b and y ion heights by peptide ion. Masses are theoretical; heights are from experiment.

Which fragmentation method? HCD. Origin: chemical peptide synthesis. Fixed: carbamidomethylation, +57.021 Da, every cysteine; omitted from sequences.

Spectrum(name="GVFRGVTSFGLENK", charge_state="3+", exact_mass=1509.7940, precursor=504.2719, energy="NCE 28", peaks=[(131.081,1,"y2^2+"),(147.113,4,"y1"),(157.097,11,"b2"),(252.145,3,"y4^2+"),(259.148,1,"b5^2+"),(261.156,22,"y2"),(280.656,3,"y5^2+"),(308.682,2,"b6^2+"),(354.190,22,"y6^2+"),(359.206,4,"b7^2+"),(390.198,16,"y3"),(397.706,4,"y7^2+"),(402.722,3,"b8^2+"),(448.230,3,"y8^2+"),(460.267,5,"b4"),(476.256,1,"b9^2+"),(503.282,15,"y4"),(504.767,1,"b10^2+"),(517.288,5,"b5"),(526.275,1,"y10^2+"),(560.304,100,"y5"),(561.309,25,"b11^2+"),(604.325,2,"y11^2+"),(616.357,24,"b6"),(677.859,54,"y12^2+"),(707.372,31,"y6"),(717.404,16,"b7"),(794.404,20,"y7"),(804.436,27,"b8"),(895.452,7,"y8"),(951.505,2,"b9"),(1008.526,3,"b10"),(1051.542,1,"y10")])

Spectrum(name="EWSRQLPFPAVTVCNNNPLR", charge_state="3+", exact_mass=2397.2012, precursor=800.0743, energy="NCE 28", peaks=[(175.119,4,"y1"),(385.256,5,"y3"),(400.706,1,"b6^2+"),(444.211,2,"y7^2+"),(449.233,2,"b7^2+"),(493.745,1,"y8^2+"),(499.299,1,"y4"),(522.767,1,"b8^2+"),(571.293,4,"b9^2+"),(593.803,1,"y10^2+"),(606.812,7,"b10^2+"),(613.342,3,"y5"),(656.346,2,"b11^2+"),(677.848,10,"y12^2+"),(727.385,6,"y6"),(799.909,35,"y14^2+"),(800.405,100,"b6"),(887.415,19,"y7"),(986.484,10,"y8"),(998.531,1,"y17^2+"),(1044.526,18,"b8"),(1087.531,15,"y9"),(1186.600,4,"y10"),(1212.616,3,"b10"),(1257.637,1,"y11"),(1311.684,1,"b11"),(1354.690,2,"y12")])

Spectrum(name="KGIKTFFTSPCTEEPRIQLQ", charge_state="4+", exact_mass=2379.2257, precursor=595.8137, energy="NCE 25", peaks=[(147.076,100,"y1"),(186.124,1,"b2"),(260.160,18,"y2"),(299.208,2,"b3"),(377.732,2,"y6^2+"),(505.787,5,"b9^2+"),(554.313,3,"b10^2+"),(634.329,9,"b11^2+"),(665.012,5,"b17^3+"),(684.853,9,"b12^2+"),(707.698,48,"b18^3+"),(745.393,25,"b19^3+"),(749.374,11,"b13^2+"),(751.384,2,"y19^3+"),(754.457,13,"y6"),(813.895,8,"b14^2+"),(883.500,4,"y7"),(1010.567,5,"b9"),(1061.043,6,"b18^2+")])

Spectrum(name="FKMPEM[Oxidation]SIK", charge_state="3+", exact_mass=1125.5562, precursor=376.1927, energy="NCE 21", peaks=[(147.113,24,"y1"),(204.109,4,"b3^2+"),(247.636,5,"y4^2+"),(260.197,5,"y2"),(276.171,21,"b2"),(317.157,17,"b5^2+"),(347.229,29,"y3"),(360.683,29,"y6^2+"),(390.675,7,"b6^2+"),(407.211,20,"b3"),(426.204,30,"y7^2+"),(490.251,100,"y8^2+"),(494.264,41,"y4"),(504.264,4,"b4"),(623.307,9,"y5"),(633.307,9,"b5"),(720.360,49,"y6"),(780.342,1,"b6"),(851.400,7,"y7"),(867.374,3,"b7")])

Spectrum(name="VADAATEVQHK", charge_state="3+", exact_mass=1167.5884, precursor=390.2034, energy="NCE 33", peaks=[(147.113,26,"y1"),(171.113,36,"b2"),(256.153,4,"y4^2+"),(284.172,100,"y2"),(286.140,16,"b3"),(320.674,3,"y5^2+"),(357.177,13,"b4"),(371.198,29,"y6^2+"),(406.717,26,"y7^2+"),(412.230,29,"y3"),(442.235,12,"y8^2+"),(499.749,9,"y9^2+"),(511.299,55,"y4"),(529.262,3,"b6"),(535.267,5,"y10^2+"),(640.341,56,"y5"),(741.389,96,"y6"),(812.426,50,"y7"),(883.463,14,"y8")])

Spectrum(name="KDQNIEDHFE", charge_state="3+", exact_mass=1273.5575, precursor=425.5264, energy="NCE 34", peaks=[(148.060,100,"y1"),(243.619,1,"b4^2+"),(244.129,14,"b2"),(295.129,9,"y2"),(372.188,15,"b3"),(432.188,20,"y3"),(486.231,30,"b4"),(547.215,20,"y4"),(599.315,5,"b5"),(676.257,25,"y5"),(789.341,2,"y6")])

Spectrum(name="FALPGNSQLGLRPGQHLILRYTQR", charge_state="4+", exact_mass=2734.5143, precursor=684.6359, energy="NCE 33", peaks=[(175.119,3,"y1"),(219.113,42,"b2"),(303.178,1,"y2"),(332.197,4,"b3"),(362.198,1,"y5^2+"),(404.225,1,"y3"),(418.741,1,"y6^2+"),(462.265,1,"y11^3+"),(475.283,1,"y7^2+"),(494.616,1,"y12^3+"),(531.825,1,"y8^2+"),(567.289,1,"y4"),(584.344,1,"y14^3+"),(600.354,1,"y9^2+"),(603.352,3,"y15^3+"),(641.046,2,"y16^3+"),(683.732,2,"y17^3+"),(712.743,4,"y18^3+"),(741.420,2,"y12^2+"),(750.757,6,"y19^3+"),(769.765,19,"y20^3+"),(802.116,100,"y21^3+"),(836.474,1,"y6"),(839.810,7,"y22^3+"),(863.489,2,"y23^3+"),(904.524,1,"y15^2+"),(1025.095,1,"y17^2+"),(1125.633,1,"y19^2+"),(1154.143,1,"y20^2+")])

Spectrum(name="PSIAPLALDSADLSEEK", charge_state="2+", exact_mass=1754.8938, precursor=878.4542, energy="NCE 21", peaks=[(147.113,6,"y1"),(185.092,8,"b2"),(298.176,26,"b3"),(369.213,84,"b4"),(405.198,3,"y3"),(466.266,3,"b5"),(492.230,5,"y4"),(579.350,9,"b6"),(605.314,5,"y5"),(650.387,14,"b7"),(694.351,24,"y13^2+"),(720.341,6,"y6"),(729.870,19,"y14^2+"),(763.471,10,"b8"),(786.412,4,"y15^2+"),(791.378,3,"y7"),(993.437,18,"y9"),(1106.521,16,"y10"),(1177.558,15,"y11"),(1264.678,3,"b13"),(1290.642,4,"y12"),(1387.695,100,"y13"),(1458.732,13,"y14")])

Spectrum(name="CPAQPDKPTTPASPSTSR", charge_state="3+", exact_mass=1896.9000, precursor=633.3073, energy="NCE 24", peaks=[(258.091,8,"b2"),(274.145,1,"y5^2+"),(317.661,3,"y6^2+"),(329.128,18,"b3"),(401.706,65,"y8^2+"),(447.711,1,"b8^2+"),(452.230,11,"y9^2+"),(457.186,48,"b4"),(498.234,5,"b9^2+"),(547.283,20,"y5"),(548.758,28,"b10^2+"),(551.280,15,"y11^2+"),(597.285,4,"b11^2+"),(615.328,6,"y12^2+"),(634.315,24,"y6"),(669.266,4,"b6"),(676.319,9,"b13^2+"),(705.353,8,"y7"),(721.368,100,"y14^2+"),(785.397,11,"y15^2+"),(797.361,7,"b7"),(802.405,61,"y8"),(820.916,21,"y16^2+"),(869.442,2,"y17^2+"),(903.453,7,"y9"),(995.461,2,"b9"),(1004.501,2,"y10"),(1096.509,21,"b10"),(1101.553,5,"y11")])

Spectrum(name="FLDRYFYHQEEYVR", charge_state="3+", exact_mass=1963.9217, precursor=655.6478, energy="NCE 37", peaks=[(175.119,53,"y1"),(261.160,3,"b2"),(274.187,9,"y2"),(437.251,27,"y3"),(480.730,25,"y7^2+"),(532.288,18,"b4"),(566.293,36,"y4"),(571.775,12,"b8^2+"),(635.796,12,"y9^2+"),(635.804,12,"b9^2+"),(695.336,93,"y5"),(695.351,93,"b5"),(700.325,7,"b10^2+"),(717.328,3,"y10^2+"),(764.846,11,"b11^2+"),(795.378,6,"y11^2+"),(823.394,100,"y6"),(842.420,52,"b6"),(846.378,2,"b12^2+"),(852.892,13,"y12^2+"),(909.434,11,"y13^2+"),(960.453,36,"y7"),(1005.483,90,"b7"),(1123.517,9,"y8"),(1142.542,16,"b8")])

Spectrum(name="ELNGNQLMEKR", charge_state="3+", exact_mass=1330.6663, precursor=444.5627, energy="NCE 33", peaks=[(152.111,4,"y2^2+"),(175.119,77,"y1"),(216.632,2,"y3^2+"),(243.134,10,"b2"),(282.152,17,"y4^2+"),(303.214,59,"y2"),(338.694,11,"y5^2+"),(357.177,2,"b3"),(402.723,12,"y6^2+"),(432.257,48,"y3"),(459.745,12,"y7^2+"),(488.256,53,"y8^2+"),(528.241,39,"b5"),(545.277,47,"y9^2+"),(563.297,100,"y4"),(601.819,36,"y10^2+"),(676.381,65,"y5"),(804.440,25,"y6"),(918.483,5,"y7"),(975.504,3,"y8")])